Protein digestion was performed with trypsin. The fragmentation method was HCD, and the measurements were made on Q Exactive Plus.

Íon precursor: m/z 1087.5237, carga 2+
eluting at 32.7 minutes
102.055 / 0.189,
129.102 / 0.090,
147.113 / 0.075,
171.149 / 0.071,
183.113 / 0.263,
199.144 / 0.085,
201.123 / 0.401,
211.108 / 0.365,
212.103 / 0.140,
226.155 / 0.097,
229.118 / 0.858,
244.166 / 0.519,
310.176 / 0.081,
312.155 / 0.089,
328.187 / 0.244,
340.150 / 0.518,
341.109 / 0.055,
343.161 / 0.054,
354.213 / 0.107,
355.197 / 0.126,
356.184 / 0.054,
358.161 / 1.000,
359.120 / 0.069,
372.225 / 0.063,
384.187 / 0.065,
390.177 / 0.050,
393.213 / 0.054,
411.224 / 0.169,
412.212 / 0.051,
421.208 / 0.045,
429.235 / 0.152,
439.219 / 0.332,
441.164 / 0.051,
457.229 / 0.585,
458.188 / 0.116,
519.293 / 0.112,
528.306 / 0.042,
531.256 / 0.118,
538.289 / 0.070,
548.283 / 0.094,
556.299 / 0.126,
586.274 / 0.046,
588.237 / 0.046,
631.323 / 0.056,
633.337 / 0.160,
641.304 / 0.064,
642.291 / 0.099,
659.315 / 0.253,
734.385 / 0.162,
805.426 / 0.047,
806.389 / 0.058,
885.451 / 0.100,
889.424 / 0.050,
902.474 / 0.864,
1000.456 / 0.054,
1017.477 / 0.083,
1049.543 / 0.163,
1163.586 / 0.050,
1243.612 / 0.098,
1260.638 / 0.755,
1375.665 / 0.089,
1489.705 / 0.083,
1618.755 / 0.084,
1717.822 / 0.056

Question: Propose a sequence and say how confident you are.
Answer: {"EVEVVENDPNFPATNFQPK": "99%"}

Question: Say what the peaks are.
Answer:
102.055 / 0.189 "a1",
129.102 / 0.090 "y1-18",
147.113 / 0.075 "y1",
171.149 / 0.071 "int VV-28",
183.113 / 0.263 "?",
199.144 / 0.085 "int VV",
201.123 / 0.401 "a2",
211.108 / 0.365 "b2-18",
212.103 / 0.140 "int PN",
226.155 / 0.097 "y2-18",
229.118 / 0.858 "b2",
244.166 / 0.519 "y2",
310.176 / 0.081 "int VEV-18",
312.155 / 0.089 "?",
328.187 / 0.244 "int VEV",
340.150 / 0.518 "b3-18",
341.109 / 0.055 "int END-18",
343.161 / 0.054 "int VEN",
354.213 / 0.107 "y3-18",
355.197 / 0.126 "y3-17",
356.184 / 0.054 "?",
358.161 / 1.000 "b3",
359.120 / 0.069 "int END",
372.225 / 0.063 "y3",
384.187 / 0.065 "int PATN",
390.177 / 0.050 "int NFQ",
393.213 / 0.054 "?",
411.224 / 0.169 "?",
412.212 / 0.051 "?",
421.208 / 0.045 "?",
429.235 / 0.152 "a4",
439.219 / 0.332 "b4-18",
441.164 / 0.051 "?",
457.229 / 0.585 "b4",
458.188 / 0.116 "int VEND",
519.293 / 0.112 "y4",
528.306 / 0.042 "a5",
531.256 / 0.118 "int PATNF",
538.289 / 0.070 "b5-18",
548.283 / 0.094 "?",
556.299 / 0.126 "b5",
586.274 / 0.046 "?",
588.237 / 0.046 "?",
631.323 / 0.056 "?",
633.337 / 0.160 "y5",
641.304 / 0.064 "?",
642.291 / 0.099 "?",
659.315 / 0.253 "int PATNFQ",
734.385 / 0.162 "y6",
805.426 / 0.047 "y7",
806.389 / 0.058 "?",
885.451 / 0.100 "y8-17",
889.424 / 0.050 "?",
902.474 / 0.864 "y8",
1000.456 / 0.054 "?",
1017.477 / 0.083 "?",
1049.543 / 0.163 "y9",
1163.586 / 0.050 "y10",
1243.612 / 0.098 "y11-17",
1260.638 / 0.755 "y11",
1375.665 / 0.089 "y12",
1489.705 / 0.083 "y13",
1618.755 / 0.084 "y14",
1717.822 / 0.056 "y15"

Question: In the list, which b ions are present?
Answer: b2, b3, b4 and b5.